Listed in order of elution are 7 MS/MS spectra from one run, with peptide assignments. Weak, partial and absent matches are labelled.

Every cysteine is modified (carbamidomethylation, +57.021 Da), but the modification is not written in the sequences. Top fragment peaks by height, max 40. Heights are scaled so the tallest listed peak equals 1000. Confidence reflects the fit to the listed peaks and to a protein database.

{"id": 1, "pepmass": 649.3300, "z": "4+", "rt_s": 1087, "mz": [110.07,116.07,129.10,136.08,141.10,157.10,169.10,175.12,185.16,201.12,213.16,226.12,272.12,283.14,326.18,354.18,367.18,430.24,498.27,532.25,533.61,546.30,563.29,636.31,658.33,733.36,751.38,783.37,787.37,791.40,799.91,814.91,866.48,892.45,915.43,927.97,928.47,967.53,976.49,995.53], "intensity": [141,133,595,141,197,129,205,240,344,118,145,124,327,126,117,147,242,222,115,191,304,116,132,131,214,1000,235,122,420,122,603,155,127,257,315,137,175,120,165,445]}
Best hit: GGVDTAAAPAGGAPPAHAPGPGRDAASAAR
How sure: probable, 90%
Molecular formula: C108H172N38O37 | Theoretical neutral mass: 2593.2746 Da | Backbone bonds with an ion: 8 of 29
Annotation:
175.12 → y1
546.30 → y6
563.29 → y12^2+
751.38 → y16^2+
799.91 → y17^2+
533.61 → y17^3+
892.45 → y20^2+
927.97 → y21^2+
976.49 → y22^2+
791.40 → y17-NH3^2+
226.12 → int. PAG
272.12 → int. GVD
283.14 → int. PAGG
354.18 → int. PAGGA
110.07 → imm. H
928.47 → y21^2+ isotope

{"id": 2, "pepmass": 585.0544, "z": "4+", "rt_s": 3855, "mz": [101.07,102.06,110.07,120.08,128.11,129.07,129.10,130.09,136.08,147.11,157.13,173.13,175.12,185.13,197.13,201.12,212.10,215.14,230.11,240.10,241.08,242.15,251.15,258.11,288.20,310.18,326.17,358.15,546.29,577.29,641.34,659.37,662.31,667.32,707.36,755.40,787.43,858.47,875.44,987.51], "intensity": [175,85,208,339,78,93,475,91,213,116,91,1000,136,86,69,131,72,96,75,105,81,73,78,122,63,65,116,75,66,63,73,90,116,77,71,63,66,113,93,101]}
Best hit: SIQEIQELDKDDESLRKYK
How sure: probable, 90%
Molecular formula: C100H165N27O37 | Theoretical neutral mass: 2336.1860 Da | Backbone bonds with an ion: 6 of 18
Annotation:
147.11 → y1
310.18 → y2
577.29 → y9^2+
641.34 → y10^2+
755.40 → y12^2+
201.12 → b2
129.10 → y1-H2O
130.09 → y1-NH3
875.44 → y14-NH3^2+
173.13 → a2
101.07 → imm. Q
102.06 → imm. E
136.08 → imm. Y

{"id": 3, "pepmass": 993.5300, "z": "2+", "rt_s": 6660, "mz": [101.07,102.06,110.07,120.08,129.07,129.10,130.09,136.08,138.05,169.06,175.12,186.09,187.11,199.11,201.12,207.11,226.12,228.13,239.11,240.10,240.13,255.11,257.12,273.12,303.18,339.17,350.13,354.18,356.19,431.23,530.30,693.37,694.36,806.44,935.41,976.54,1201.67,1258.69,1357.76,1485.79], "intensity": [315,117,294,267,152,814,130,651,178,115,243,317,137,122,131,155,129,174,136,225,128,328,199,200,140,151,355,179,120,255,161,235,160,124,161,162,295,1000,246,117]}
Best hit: GQSVQQVGPQGLLYVQQR isolated at M+1
How sure: probable, 85%
Molecular formula: C86H141N27O27 | Theoretical neutral mass: 1984.0490 Da | Backbone bonds with an ion: 13 of 17
Annotation:
175.12 → y1
303.18 → y2
431.23 → y3
530.30 → y4
693.37 → y5
806.44 → y6
976.54 → y8
1201.67 → y10
1258.69 → y11
1357.76 → y12
1485.79 → y13
186.09 → b2
273.12 → b3
169.06 → b2-NH3
255.11 → b3-H2O
354.18 → b4-H2O
187.11 → int. SV
226.12 → int. PQ
228.13 → int. VQ
257.12 → int. QQ
356.19 → int. VQQ
101.07 → imm. Q
136.08 → imm. Y

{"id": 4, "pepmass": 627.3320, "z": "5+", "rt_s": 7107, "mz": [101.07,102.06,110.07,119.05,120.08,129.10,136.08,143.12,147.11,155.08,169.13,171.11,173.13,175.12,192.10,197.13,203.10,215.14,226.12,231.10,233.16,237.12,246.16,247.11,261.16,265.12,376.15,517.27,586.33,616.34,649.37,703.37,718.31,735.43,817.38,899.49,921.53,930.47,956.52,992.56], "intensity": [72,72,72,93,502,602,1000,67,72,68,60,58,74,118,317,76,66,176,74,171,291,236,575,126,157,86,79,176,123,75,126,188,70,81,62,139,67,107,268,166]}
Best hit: YTELPYGREDVLKEAVANKGPVSVGVDAR
How sure: probable, 90%
Molecular formula: C138H222N38O45 | Theoretical neutral mass: 3131.6251 Da | Backbone bonds with an ion: 8 of 28
Annotation:
175.12 → y1
246.16 → y2
517.27 → y5
616.34 → y6
703.37 → y7
899.49 → y9
956.52 → y10
265.12 → b2
247.11 → b2-H2O
376.15 → b3-H2O
237.12 → a2
143.12 → int. AV-CO
155.08 → int. GP
169.13 → int. PV-CO
171.11 → int. AV
197.13 → int. PV
203.10 → int. TE-CO
231.10 → int. TE
102.06 → imm. E
136.08 → imm. Y

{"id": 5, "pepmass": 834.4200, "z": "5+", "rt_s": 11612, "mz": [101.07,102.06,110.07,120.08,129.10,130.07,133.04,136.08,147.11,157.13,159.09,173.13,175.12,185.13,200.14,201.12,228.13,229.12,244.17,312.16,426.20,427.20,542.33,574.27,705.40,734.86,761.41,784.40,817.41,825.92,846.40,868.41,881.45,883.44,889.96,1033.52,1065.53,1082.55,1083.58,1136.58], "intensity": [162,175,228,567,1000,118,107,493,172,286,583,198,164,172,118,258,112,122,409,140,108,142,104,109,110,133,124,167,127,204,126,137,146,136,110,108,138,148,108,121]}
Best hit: (carb)-M(ox)LLADQGQSWKEEVVTVETWQEGSLKASCLYGQLPK
How sure: probable, 90%
Molecular formula: C183H287N47O60S2 | Theoretical neutral mass: 4167.0293 Da | Backbone bonds with an ion: 10 of 35
Annotation:
147.11 → y1
244.17 → y2
542.33 → y5
705.40 → y6
1065.53 → y9
1136.58 → y10
761.41 → y14^2+
825.92 → y15^2+
889.96 → y16^2+
1033.52 → y18^2+
129.10 → y1-H2O
817.41 → y15-NH3^2+
881.45 → y16-NH3^2+
101.07 → imm. Q
102.06 → imm. E
133.04 → imm. C(cam)
136.08 → imm. Y
159.09 → imm. W

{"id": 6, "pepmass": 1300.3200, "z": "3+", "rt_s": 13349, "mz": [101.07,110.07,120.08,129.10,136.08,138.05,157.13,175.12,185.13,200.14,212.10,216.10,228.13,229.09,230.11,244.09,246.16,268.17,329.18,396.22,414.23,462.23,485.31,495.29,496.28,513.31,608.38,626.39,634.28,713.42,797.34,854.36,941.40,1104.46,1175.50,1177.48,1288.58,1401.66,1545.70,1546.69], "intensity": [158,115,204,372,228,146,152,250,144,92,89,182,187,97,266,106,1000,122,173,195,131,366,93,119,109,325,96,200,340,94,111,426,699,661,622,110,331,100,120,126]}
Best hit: ALTQVLSQANTGGVQSTLLLNNEGSLLAYSGYGDTDAR isolated at M+1
How sure: likely, 70%
Annotation:
175.12 → y1
246.16 → y2
462.23 → y4
634.28 → y6
797.34 → y7
854.36 → y8
941.40 → y9
1104.46 → y10
1175.50 → y11
1288.58 → y12
1401.66 → y13
185.13 → b2
414.23 → b4
513.31 → b5
626.39 → b6
713.42 → b7
268.17 → b3-H2O
396.22 → b4-H2O
495.29 → b5-H2O
496.28 → b5-NH3
608.38 → b6-H2O
157.13 → a2
485.31 → a5
200.14 → int. QV-CO
212.10 → int. TQ-H2O
216.10 → int. SQ
228.13 → int. QV
229.09 → int. NN
230.11 → int. TQ
244.09 → int. NE
329.18 → int. TQV
101.07 → imm. Q
136.08 → imm. Y

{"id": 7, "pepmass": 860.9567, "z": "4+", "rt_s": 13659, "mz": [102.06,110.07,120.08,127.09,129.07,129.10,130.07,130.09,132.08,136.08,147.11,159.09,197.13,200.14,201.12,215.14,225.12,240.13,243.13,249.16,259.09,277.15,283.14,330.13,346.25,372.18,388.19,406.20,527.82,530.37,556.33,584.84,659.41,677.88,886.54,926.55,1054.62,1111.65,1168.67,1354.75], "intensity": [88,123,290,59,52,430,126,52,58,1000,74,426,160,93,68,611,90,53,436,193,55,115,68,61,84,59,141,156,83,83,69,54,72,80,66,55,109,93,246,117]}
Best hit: ELYLEEALQNERDLLGTVWGGPANLEAIAKK
How sure: probable, 90%
Molecular formula: C154H246N40O49 | Theoretical neutral mass: 3439.7987 Da | Backbone bonds with an ion: 11 of 30
Annotation:
147.11 → y1
346.25 → y3
530.37 → y5
659.41 → y6
886.54 → y8
1054.62 → y10
527.82 → y10^2+
1111.65 → y11
556.33 → y11^2+
1168.67 → y12
584.84 → y12^2+
1354.75 → y13
677.88 → y13^2+
243.13 → b2
406.20 → b3
129.10 → y1-H2O
130.09 → y1-NH3
225.12 → b2-H2O
388.19 → b3-H2O
102.06 → a1
215.14 → a2
200.14 → int. AK
201.12 → int. TV
249.16 → int. LY-CO
259.09 → int. EE
277.15 → int. LY
283.14 → int. PAN
330.13 → int. EEA
372.18 → int. LEE
136.08 → imm. Y
159.09 → imm. W

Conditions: Species sampled: Homo sapiens. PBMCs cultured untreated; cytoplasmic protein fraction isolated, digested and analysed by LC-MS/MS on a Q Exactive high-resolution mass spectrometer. Sample conditions: material: peripheral blood mononuclear cells; treatment: untreated control; extract: cytoplasmic proteins; method: LC-MS/MS, Q Exactive. Protease for the digest: trypsin. These are HCD spectra.